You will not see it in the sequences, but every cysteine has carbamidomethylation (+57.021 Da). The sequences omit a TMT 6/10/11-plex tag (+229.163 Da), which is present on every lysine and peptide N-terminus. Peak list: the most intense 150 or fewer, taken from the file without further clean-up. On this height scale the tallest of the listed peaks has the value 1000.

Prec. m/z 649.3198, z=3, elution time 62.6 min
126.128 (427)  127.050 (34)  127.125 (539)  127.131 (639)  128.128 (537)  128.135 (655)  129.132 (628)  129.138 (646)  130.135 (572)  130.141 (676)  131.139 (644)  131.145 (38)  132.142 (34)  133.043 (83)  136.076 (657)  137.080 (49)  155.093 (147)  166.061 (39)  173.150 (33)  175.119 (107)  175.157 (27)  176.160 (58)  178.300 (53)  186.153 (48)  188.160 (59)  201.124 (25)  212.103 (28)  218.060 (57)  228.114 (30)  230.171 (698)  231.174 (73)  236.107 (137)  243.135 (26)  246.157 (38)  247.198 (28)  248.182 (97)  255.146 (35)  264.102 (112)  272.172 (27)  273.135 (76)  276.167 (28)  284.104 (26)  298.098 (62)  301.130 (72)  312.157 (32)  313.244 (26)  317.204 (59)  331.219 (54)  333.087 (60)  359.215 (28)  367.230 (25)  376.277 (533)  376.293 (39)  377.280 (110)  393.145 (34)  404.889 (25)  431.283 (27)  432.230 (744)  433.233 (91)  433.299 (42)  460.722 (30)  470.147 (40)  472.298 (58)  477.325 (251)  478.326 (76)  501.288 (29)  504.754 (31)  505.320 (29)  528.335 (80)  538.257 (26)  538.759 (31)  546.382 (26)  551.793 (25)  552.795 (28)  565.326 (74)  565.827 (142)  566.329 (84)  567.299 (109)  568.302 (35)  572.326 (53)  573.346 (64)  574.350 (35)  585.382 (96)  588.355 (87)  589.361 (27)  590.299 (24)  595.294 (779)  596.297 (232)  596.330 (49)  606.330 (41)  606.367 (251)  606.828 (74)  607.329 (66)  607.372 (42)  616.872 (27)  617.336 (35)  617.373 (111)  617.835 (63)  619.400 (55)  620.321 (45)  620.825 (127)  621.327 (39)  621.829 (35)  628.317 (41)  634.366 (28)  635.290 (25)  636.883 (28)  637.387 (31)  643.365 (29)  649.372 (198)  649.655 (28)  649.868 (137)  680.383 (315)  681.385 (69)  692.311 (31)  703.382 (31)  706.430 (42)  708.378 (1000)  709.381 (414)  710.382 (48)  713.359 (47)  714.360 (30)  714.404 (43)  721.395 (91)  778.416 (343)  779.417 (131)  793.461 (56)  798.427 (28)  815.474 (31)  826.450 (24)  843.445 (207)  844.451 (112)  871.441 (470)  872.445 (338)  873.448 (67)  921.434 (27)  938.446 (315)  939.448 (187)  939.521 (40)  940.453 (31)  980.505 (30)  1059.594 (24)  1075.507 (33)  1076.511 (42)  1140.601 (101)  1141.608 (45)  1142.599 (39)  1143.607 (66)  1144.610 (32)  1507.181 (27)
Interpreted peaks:
  376.277 y1
  477.325 y2
  606.367 y3
  721.395 y4
  778.416 y5
  938.446 y6
  1075.507 y7
  538.257 y7++
  317.204 b1
  432.230 b2
  595.294 b3
  708.378 b4
  871.441 b5
  504.754 b6++
  588.355 y3-H2O
  703.382 y4-H2O
  460.722 y6-H2O++
  567.299 a3
  680.383 a4
  843.445 a5
  218.060 internal CG
  273.135 internal YH-CO
  298.098 internal HC
  301.130 internal YH
  333.087 internal CGD
  470.147 internal HCGD
  133.043 immonium C(cam)
  136.076 immonium Y
  230.171 whole tag
  126.128 reporter
  127.125 reporter
  127.131 reporter
  128.128 reporter
  128.135 reporter
  129.132 reporter
  129.138 reporter
  130.135 reporter
  130.141 reporter
  131.139 reporter
  131.145 reporter
  132.142 reporter 13C
  137.080 immonium Y 13C
  231.174 whole tag 13C
  377.280 y1 13C
  433.233 b2 13C
  478.326 y2 13C
  538.759 y7++ 13C
  568.302 a3 13C
  589.361 y3-H2O 13C
  596.297 b3 13C
  607.372 y3 13C
  681.385 a4 13C
  709.381 b4 13C
  710.382 b4 13C2
  779.417 y5 13C
  844.451 a5 13C
  872.445 b5 13C
  873.448 b5 13C2
  939.448 y6 13C
  940.453 y6 13C2
  1076.511 y7 13C
Possible peptides: {"SDYLYHCGDETK": 0.99}
Modified residues: only the fixed ones; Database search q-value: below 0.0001; From protein: Sprouty-related, EVH1 domain-containing protein 1 (Spred1, Q924S8); Taxon: Mus musculus; Order taken from the database: none

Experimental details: Sample organism: Mus musculus. Mouse model of Parkinson disease expressing A53T alpha-synuclein was compared with the same model carrying a mild mitochondrial protein import clogger (Ant1 mutant). Detergent-insoluble fractions of spinal cord were analysed by TMT proteomics to find co-aggregating mitochondrial proteins. Conditions of this sample: material: spinal cord, Triton X-100 insoluble fraction; extract: 0.5% Triton X-100 insoluble fraction. Protease: trypsin. The experiment used Orbitrap Fusion Lumos as its mass spectrometer.